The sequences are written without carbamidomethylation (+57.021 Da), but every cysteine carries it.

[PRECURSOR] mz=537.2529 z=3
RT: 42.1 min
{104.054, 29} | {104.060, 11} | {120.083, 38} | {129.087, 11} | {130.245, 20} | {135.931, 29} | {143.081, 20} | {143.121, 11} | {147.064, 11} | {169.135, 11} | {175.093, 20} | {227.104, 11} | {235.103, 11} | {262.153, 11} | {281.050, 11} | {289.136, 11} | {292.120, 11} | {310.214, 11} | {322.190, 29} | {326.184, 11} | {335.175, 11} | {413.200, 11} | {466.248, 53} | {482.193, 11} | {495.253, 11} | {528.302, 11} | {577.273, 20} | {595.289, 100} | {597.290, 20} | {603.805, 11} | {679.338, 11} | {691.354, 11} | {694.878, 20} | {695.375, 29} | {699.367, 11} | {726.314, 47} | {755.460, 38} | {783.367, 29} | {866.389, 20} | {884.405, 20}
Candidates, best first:
1) TNHIMWTMGTDFR [fairly high]
Formula: C70H104N20O20S2
Precursor mass error: +11.9 ppm
Intensity explained: 51%
Cleavages seen: 6 of 12
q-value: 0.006
Protein: Alpha-mannosidase (VIT_14s0068g01110, D7SVH6)
Residues: 279-291
Species: Vitis vinifera
Precursor neutral mass: 1608.737 Da
Residues the ladder does not order: T1-I4, G9-D11, F12-R13
Peak labels: 104.054: imm M, 120.083: imm F, 289.136: y5-H2O++, 322.190: y2, 466.248: b4, 577.273: y5-H2O, 595.289: y5, 597.290: b5, 726.314: y6, 783.367: b6, 866.389: b7-H2O, 884.405: b7

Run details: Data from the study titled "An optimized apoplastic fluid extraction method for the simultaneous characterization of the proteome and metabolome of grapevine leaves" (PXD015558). Organism(s): Vitis vinifera. Apoplastic fluid from vacuum-infiltrated leaves; proteins precipitated with ammonium acetate in methanol, separated by 1D gel into two fractions, in-gel trypsin digestion; nanoLC425 Eksigent coupled to a TripleTOF 6600, search against NCBI Vitis vinifera. Sample conditions: material: leaf apoplastic fluid; extract: apoplastic proteins, methanol/ammonium acetate precipitated, in-gel trypsin digest. For digestion, trypsin was used. Spectrometer: TripleTOF 6600.